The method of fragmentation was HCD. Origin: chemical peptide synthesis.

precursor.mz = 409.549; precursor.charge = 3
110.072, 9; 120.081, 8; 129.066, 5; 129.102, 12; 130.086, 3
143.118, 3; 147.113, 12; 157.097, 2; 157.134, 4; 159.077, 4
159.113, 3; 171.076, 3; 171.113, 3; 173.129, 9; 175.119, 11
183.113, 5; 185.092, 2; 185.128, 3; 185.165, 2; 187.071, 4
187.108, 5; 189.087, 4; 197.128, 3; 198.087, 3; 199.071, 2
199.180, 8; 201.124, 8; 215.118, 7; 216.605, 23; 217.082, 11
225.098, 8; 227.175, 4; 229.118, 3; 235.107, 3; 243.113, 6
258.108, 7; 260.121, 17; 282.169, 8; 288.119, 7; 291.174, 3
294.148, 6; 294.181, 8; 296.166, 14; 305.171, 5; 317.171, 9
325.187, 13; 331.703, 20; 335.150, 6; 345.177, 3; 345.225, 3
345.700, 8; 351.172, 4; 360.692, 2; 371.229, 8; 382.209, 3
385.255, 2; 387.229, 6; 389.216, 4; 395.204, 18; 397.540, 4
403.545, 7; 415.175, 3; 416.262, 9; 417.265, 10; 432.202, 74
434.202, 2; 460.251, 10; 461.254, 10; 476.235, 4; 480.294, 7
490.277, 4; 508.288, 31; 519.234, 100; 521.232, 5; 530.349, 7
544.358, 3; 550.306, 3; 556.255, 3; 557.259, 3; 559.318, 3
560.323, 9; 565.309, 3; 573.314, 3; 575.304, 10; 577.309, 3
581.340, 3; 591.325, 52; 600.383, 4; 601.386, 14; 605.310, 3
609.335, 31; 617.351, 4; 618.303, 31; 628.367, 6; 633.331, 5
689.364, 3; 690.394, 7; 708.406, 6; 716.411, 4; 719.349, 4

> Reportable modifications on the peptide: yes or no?
Yes, the peptide bears carbamidomethylation on C10.

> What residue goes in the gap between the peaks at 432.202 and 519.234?
A residue mass of 87.032, that of serine (S), matches the observed gap of 87.032.

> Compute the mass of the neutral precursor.
1225.625 Da, obtained as 3 × (m/z − 1.00728).

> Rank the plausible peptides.
HSLGLTVSPC(cam)R
Est. probability: 0.99

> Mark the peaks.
{"y1": 175.119, "y2": 335.150, "y3": 432.202, "y3^2": 216.605, "y4": 519.234, "y4^2": 260.121, "y5": 618.303, "y6": 719.349, "b2": 225.098, "b4": 395.204, "b5": 508.288, "b6": 609.335, "b6^2": 305.171, "b7": 708.406, "y3-17": 415.175, "y6-18^2": 351.172, "b5-18": 490.277, "b6-18": 591.325, "b6-18^2": 296.166, "b7-18": 690.394, "b7-18^2": 345.700, "b8-18^2": 389.216, "a5": 480.294, "a6": 581.340, "precursor-18^3": 403.545, "internal LG-28": 143.118, "internal SP-28": 157.097, "internal VS-28": 159.113, "internal LG": 171.113, "internal SL-28": 173.129, "internal SL-18": 183.113, "internal SP": 185.092, "internal VS": 187.108, "internal SL": 201.124, "internal SLGL": 371.229, "immonium H": 110.072}

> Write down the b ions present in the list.
b2, b4, b5, b6 and b7.

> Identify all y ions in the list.
y1, y2, y3, y4, y5 and y6.

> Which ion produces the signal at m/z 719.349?
m/z 719.349, ion y6, the last 6 residues (TVSPCR), charge 1+.

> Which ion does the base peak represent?
That peak, m/z 519.234, is y4: the last 4 residues (SPCR), charge 1+.